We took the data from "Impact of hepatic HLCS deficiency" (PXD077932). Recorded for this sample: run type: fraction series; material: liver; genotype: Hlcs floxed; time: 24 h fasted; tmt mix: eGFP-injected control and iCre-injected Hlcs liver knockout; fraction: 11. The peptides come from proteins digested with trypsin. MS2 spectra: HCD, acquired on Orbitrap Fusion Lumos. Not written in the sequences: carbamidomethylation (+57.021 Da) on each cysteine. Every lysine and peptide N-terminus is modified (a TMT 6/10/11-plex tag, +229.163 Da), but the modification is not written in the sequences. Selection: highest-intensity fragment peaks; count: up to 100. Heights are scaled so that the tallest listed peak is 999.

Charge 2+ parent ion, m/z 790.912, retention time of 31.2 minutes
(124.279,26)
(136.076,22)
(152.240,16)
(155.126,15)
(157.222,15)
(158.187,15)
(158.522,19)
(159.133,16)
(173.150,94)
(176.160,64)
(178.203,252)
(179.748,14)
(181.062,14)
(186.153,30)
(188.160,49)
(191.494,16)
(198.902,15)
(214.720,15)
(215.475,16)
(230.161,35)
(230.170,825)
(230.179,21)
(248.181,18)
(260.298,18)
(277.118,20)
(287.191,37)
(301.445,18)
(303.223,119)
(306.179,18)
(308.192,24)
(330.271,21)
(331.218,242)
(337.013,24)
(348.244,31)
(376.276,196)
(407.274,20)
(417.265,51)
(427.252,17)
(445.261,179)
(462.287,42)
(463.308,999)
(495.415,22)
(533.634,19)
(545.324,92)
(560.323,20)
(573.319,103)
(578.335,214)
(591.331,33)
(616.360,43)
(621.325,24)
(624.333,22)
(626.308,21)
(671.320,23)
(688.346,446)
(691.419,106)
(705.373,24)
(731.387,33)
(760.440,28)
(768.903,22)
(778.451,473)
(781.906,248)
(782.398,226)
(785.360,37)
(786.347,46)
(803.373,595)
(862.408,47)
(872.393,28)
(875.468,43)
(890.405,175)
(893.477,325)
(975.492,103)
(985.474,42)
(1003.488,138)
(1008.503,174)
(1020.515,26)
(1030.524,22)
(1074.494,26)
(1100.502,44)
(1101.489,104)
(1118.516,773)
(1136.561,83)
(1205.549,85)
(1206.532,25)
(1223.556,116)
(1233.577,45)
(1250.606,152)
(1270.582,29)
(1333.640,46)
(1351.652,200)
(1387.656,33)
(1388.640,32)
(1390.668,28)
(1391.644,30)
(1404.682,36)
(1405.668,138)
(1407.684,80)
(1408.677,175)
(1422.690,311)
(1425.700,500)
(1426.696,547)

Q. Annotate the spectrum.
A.
whole tag	230.170
a1	303.223
b1	331.218
y1	376.276
a2	417.265
b2-H2O	427.252
b2	445.261
y2	463.308
a3	545.324
y3-H2O	560.323
b3	573.319
y3	578.335
b4-NH3	671.320
b4	688.346
y4	691.419
y5-H2O	760.440
y5	778.451
parent-H2O++	781.906
parent-NH3++	782.398
b5-H2O	785.360
b5-NH3	786.347
b5	803.373
a6	862.408
b6-H2O	872.393
y6-H2O	875.468
b6	890.405
y6	893.477
a7	975.492
b7-H2O	985.474
b7	1003.488
y7	1008.503
b8-H2O	1100.502
b8-NH3	1101.489
b8	1118.516
y8	1136.561
b9	1205.549
y9-NH3	1233.577
y9	1250.606

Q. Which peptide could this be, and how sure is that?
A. TNQDDSLDSK
Chance of being right: 99%

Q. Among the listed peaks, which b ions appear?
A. b1, b2, b3, b4, b5, b6, b7, b8 and b9.

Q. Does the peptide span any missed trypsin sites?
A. The peptide contains none.

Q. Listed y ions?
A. y1, y2, y3, y4, y5, y6, y7, y8 and y9.